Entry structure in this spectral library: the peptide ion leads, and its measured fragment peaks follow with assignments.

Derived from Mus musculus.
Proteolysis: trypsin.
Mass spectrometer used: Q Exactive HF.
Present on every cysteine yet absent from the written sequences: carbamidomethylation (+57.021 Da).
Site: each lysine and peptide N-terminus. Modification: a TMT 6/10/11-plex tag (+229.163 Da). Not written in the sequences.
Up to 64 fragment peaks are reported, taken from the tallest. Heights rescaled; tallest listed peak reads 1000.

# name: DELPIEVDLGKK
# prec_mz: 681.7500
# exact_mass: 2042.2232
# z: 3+
m/z	Relative intensity	annotation
102.056	122	imm E
110.072	450
120.081	95
136.076	115
173.150	78
175.120	86
176.160	88
183.150	153	internal LP-CO
186.153	58
187.108	61
188.160	81
201.124	65
211.145	115	internal LP
230.171	1000	intact tag
273.213	115
301.208	132
340.187	145	internal ELP
343.255	60
345.198	332	b1
376.277	342	y1
377.240	62
414.292	131
446.246	265	a2
448.277	145
452.324	423	y4++
472.301	72
473.330	58
474.241	903	b2
554.283	62	internal PIEVD
555.786	69
559.330	218	a3
561.359	153
573.741	74
582.747	66
587.325	696	b3
616.353	326
633.428	67
684.380	107	b4
689.420	64
700.410	95
728.963	218	y9++
745.396	214
745.511	94
746.516	177
748.525	125
785.502	59	y10++
790.560	138	y3
797.463	130	b5
804.448	300
815.437	384
858.480	77
903.641	131	y4
926.505	171	b6
943.062	99
943.558	180
973.507	236
986.556	77
1018.671	119	y5
1117.737	77	y6
1140.604	127	b8
1298.790	86
1299.787	120
1301.801	104
1456.913	67	y9
$$$$
Confidence in the match: 99%

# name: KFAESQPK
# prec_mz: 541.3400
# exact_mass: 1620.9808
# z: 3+
m/z	Relative intensity	annotation
101.072	47	imm Q
110.072	27
124.788	23
156.123	32
173.150	35
176.160	97
186.153	30
188.160	45
215.690	46
218.150	21
219.148	24
229.167	22
230.171	1000	intact tag
280.221	132
294.219	99	b1++
315.203	42
316.200	41
344.213	35
349.245	31
353.755	102
360.672	22
367.753	113	b2++
376.276	251	y1
377.238	27
389.274	94
429.301	26
431.245	45
453.796	97
467.793	163	b4++
473.329	565	y2
497.312	40
511.313	40	b5++
516.336	28
519.822	86
539.341	115
544.330	44
561.342	87
575.338	28	b6++
575.838	31	b6++ M+1
587.428	51	b1
688.418	36	y4
732.439	30
732.935	42
777.450	26
779.461	36
842.454	23
881.503	26
906.585	27	a4
923.509	33
924.515	110
925.529	123
927.535	130
934.575	88	b4
974.504	26
992.540	35
1003.601	26	b5-H2O
1021.610	35	b5
1035.566	48	y7
1121.666	31
1305.737	24
1306.736	35
1307.740	46
1515.441	24
1586.436	25
$$$$
Confidence in the match: 90%

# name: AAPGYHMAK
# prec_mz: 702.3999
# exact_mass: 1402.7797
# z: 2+
m/z	Relative intensity	annotation
110.072	277	imm H
136.076	36	imm Y
155.082	57	internal PG
155.127	18
159.133	36
173.150	61
175.157	21
176.160	61
186.153	42
188.160	82
193.108	50
214.542	29
214.554	21
229.167	20
230.171	1000	intact tag
269.108	94	internal HM
273.213	327	a1
301.129	51	internal YH
301.208	761	b1
318.145	53	internal PGY
322.134	21
335.172	44
340.142	42	internal HMA
344.250	275	a2
358.151	43	internal GYH
358.210	85	y4++
371.241	19
372.245	579	b2
376.276	258	y1
427.210	117
447.313	437	y2
455.204	141	internal PGYH
510.246	63
516.781	53	y7++
526.242	44
526.319	119	b4
558.288	20
578.354	417	y3
581.284	49
586.247	100	internal PGYHM
629.287	22
657.286	100	internal PGYHMA
661.388	198	a5
675.296	19
689.384	216	b5
715.414	234	y4
798.447	119	a6
803.386	21
826.441	162	b6
874.424	61
877.437	20
878.447	44
929.489	40	a7
935.496	47	y6
957.488	70	b7
1028.522	18	b8
1032.552	282	y7
1046.531	18
1103.587	68	y8
1174.625	20
1245.656	55
1246.661	112
1248.673	81
1249.670	103
$$$$
Confidence in the match: 99%